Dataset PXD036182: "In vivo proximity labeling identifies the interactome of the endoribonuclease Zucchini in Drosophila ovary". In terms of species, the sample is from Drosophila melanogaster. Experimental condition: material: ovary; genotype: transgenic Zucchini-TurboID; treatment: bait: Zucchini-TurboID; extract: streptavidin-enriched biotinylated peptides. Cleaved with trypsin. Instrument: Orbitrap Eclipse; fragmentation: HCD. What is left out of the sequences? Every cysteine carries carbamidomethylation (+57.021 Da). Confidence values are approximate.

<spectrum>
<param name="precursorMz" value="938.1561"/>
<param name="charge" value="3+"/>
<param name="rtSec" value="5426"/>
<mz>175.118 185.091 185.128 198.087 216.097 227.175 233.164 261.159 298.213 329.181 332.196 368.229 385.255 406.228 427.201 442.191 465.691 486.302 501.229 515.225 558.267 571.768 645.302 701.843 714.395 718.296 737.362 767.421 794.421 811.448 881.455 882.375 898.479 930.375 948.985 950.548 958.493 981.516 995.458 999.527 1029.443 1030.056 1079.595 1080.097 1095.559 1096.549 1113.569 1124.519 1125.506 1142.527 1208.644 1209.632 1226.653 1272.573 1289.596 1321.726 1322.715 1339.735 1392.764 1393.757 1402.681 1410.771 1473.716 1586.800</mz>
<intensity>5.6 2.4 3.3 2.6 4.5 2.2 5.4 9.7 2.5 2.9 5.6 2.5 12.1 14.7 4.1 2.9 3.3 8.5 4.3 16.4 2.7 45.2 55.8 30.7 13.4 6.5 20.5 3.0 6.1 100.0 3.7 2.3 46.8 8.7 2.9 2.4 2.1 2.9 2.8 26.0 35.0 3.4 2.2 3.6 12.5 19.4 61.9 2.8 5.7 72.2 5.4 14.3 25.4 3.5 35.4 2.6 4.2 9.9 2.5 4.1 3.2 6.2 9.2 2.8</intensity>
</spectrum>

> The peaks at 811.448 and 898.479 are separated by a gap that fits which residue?
Subtraction gives 87.031, which matches the residue mass of serine (S) (87.032).

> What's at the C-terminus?
R, that is, arginine.

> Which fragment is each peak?
y1 175.118 | int. SP 185.091 | int. LA 185.128 | int. NT-H2O 198.087 | int. NT 216.097 | int. LL 227.175 | int. LF-CO 233.164 | int. LF 261.159 | int. LAL 298.213 | int. LNT 329.181 | int. FLA 332.196 | y3-NH3 368.229 | y3 385.255 | y7²⁺ 406.228 | b4-NH3 427.201 | y4 486.302 | b5 558.267 | y6 714.395 | b6 718.296 | y7-NH3 794.421 | y7 811.448 | y8-NH3 881.455 | y8 898.479 | b8 930.375 | y9-H2O 981.516 | y9 999.527 | b9 1029.443 | y10-H2O 1095.559 | y10-NH3 1096.549 | y10 1113.569 | b10-H2O 1124.519 | b10-NH3 1125.506 | b10 1142.527 | y11-H2O 1208.644 | y11-NH3 1209.632 | y11 1226.653 | b11-NH3 1272.573 | b11 1289.596 | y12-H2O 1321.726 | y12-NH3 1322.715 | y12 1339.735 | y13-H2O 1392.764 | y13-NH3 1393.757 | b12 1402.681 | y13 1410.771 | b13 1473.716 | b14 1586.800

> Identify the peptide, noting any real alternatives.
1) FPAQNCPDVLFLALLNTSPPMTPLR, probability 95%